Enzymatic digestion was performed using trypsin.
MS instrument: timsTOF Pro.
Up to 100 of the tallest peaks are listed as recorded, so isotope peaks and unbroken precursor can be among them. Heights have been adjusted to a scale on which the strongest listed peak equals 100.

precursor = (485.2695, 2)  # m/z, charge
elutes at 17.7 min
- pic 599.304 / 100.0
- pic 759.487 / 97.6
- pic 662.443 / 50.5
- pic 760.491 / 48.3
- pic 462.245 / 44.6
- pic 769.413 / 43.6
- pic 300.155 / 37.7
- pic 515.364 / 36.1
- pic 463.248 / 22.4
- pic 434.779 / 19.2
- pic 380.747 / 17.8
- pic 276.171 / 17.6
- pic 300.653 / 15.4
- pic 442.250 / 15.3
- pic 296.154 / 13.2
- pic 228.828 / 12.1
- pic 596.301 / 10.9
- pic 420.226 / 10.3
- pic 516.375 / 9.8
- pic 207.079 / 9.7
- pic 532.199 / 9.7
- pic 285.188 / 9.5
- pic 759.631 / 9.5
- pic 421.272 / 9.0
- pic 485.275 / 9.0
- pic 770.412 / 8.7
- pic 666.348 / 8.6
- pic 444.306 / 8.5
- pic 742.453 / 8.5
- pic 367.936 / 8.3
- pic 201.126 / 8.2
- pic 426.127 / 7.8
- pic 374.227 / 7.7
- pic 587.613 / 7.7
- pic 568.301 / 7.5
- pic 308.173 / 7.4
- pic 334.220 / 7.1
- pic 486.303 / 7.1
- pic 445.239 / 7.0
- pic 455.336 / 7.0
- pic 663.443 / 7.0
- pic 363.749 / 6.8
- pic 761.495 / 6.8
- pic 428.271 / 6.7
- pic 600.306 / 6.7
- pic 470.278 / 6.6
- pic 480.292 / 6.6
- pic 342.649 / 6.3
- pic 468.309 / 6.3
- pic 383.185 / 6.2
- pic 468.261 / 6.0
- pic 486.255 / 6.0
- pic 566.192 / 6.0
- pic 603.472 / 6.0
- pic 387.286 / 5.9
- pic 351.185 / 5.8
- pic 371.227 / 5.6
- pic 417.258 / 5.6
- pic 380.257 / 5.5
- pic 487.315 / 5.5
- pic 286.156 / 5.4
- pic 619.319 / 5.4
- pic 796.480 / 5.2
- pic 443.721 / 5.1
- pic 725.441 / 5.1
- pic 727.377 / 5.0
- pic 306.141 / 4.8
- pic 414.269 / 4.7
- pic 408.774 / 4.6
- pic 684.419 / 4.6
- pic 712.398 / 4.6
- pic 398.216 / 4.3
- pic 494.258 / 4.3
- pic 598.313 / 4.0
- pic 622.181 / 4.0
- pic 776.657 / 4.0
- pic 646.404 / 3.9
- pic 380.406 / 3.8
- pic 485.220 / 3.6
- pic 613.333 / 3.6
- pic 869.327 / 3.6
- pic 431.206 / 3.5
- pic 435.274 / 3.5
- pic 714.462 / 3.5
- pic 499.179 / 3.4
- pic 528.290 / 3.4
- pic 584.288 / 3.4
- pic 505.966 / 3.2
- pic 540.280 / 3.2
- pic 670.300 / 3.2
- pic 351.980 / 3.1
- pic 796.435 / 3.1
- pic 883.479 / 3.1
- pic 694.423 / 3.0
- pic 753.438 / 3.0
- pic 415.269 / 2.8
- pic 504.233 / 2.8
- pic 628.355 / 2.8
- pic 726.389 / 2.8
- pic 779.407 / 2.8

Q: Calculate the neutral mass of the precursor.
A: 968.524 Da, the result of (m/z minus 1.00728) times 2.

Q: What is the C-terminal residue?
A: It is arginine (R).

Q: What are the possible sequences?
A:
* SIGLHWTR: 99%

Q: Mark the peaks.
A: 599.30: y4; 462.25: y3; 769.41: y6; 300.16: y4(2+); 463.25: y3+i; 276.17: y2; 770.41: y6+i; 201.13: b2; 308.17: internal GLH; 600.31: y4+i; 371.23: b4; 712.40: y5; 398.22: b7(2+); 494.26: internal GLHW